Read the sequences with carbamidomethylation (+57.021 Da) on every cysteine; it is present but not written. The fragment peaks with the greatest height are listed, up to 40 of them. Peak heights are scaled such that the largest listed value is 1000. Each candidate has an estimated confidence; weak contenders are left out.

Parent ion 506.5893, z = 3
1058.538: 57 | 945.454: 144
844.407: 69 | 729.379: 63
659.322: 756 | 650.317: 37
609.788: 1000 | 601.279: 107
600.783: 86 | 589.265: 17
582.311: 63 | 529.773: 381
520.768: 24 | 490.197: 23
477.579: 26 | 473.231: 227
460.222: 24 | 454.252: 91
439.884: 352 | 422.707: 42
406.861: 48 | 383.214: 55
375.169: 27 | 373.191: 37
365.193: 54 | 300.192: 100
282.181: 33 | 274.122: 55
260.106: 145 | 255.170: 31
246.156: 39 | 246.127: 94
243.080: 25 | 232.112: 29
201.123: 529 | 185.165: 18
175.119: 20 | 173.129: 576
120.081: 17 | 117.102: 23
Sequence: SLVCLTDFQAHAR
ID confidence: 99%
Share of listed intensity explained: 98% | Order taken from the database: none
Matched peaks: [(175.12, "y1"), (246.16, "y2"), (383.21, "y3"), (454.25, "y4"), (582.31, "y5"), (729.38, "y6"), (365.19, "y6(2+)"), (844.41, "y7"), (422.71, "y7(2+)"), (945.45, "y8"), (473.23, "y8(2+)"), (1058.54, "y9"), (529.77, "y9(2+)"), (609.79, "y10(2+)"), (406.86, "y10(3+)"), (659.32, "y11(2+)"), (439.88, "y11(3+)"), (477.58, "y12(3+)"), (201.12, "b2"), (300.19, "b3"), (460.22, "b4"), (520.77, "y9-H2O(2+)"), (600.78, "y10-H2O(2+)"), (601.28, "y10-NH3(2+)"), (650.32, "y11-H2O(2+)"), (282.18, "b3-H2O"), (173.13, "a2"), (232.11, "VC-CO internal"), (246.13, "CL-CO internal"), (260.11, "VC internal"), (274.12, "CL internal"), (373.19, "LVC internal"), (375.17, "CLT internal"), (490.20, "CLTD internal"), (120.08, "Imm-F")]

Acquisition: Conditions of this sample: run type: standard. Precursors were fragmented using HCD. Origin: chemical peptide synthesis.